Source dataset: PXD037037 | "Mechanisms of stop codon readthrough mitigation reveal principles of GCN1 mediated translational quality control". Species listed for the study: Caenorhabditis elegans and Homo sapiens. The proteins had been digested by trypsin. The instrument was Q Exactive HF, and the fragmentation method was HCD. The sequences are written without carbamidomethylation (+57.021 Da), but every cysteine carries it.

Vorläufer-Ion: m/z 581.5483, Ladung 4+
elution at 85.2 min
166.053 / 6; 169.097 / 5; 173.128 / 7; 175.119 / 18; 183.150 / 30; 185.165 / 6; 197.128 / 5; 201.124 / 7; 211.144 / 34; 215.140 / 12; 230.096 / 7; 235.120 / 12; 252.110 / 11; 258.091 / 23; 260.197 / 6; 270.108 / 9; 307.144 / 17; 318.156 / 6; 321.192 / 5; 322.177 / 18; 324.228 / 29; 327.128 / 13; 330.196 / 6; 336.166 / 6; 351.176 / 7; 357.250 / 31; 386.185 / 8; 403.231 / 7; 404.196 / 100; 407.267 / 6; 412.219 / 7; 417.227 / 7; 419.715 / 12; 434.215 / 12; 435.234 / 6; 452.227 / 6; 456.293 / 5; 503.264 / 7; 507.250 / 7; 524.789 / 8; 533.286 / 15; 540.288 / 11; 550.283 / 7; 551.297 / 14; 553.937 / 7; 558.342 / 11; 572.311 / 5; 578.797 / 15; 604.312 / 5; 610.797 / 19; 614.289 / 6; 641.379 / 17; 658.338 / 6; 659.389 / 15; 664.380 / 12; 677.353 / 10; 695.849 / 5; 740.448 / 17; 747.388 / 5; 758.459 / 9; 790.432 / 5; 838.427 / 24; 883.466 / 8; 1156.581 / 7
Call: HNVTVLPGDGIGPEM[+15.9949]LHHVER
Posterior probability: 99%
Other possibilities: none found
Calculated mass: 2322.1539 Da
Error: +4.4 ppm
Intensity explained: 25%
Protein's organism: Caenorhabditis elegans
Stretches of unproven order: H1-N2, P7-D9, G10-I11, G12-M15, V19-E20
Annotated peaks:
y1 175.12
b2 252.11
int PGD 270.11
int PGDG 327.13
b3 351.18
y3 403.23
b4-H2O 434.22
b4 452.23
b5-H2O 533.29
y4 540.29
b5 551.30
y15 3+ 553.94
y10-CH4SO 2+ 578.80
y10 2+ 610.80
y18 3+ 658.34
b6 664.38
y5 677.35
y12 2+ 695.85
y6 790.43